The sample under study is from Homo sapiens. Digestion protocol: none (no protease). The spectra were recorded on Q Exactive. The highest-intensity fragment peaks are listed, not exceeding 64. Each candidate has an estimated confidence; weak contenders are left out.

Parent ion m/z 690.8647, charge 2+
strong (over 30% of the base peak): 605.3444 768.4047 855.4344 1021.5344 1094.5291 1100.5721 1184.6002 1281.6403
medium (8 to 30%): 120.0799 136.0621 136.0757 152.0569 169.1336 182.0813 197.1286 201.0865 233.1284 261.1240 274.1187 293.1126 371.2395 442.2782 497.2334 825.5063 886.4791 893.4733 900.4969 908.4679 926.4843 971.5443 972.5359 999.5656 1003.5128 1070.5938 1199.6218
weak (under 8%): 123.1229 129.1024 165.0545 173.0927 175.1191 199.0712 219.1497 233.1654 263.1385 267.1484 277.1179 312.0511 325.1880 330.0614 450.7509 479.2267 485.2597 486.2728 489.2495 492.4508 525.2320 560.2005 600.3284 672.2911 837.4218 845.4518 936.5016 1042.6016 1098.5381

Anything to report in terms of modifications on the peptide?
No.

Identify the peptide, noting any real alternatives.
  VPYQERLLAEY: 99%

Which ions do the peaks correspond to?
182.0813: y_1, 893.4733: y_7, 1021.5344: y_8, 1184.6002: y_9, 1281.6403: y_10, 197.1286: b_2, 886.4791: b_7, 999.5656: b_8, 1070.5938: b_9, 1199.6218: b_10, 600.3284: b_10++, 293.1126: y_2-H2O, 1003.5128: y_8-H2O, 169.1336: a_2, 1042.6016: a_9, 136.0757: immonium Y

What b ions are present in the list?
b2, b7, b8, b9 and b10.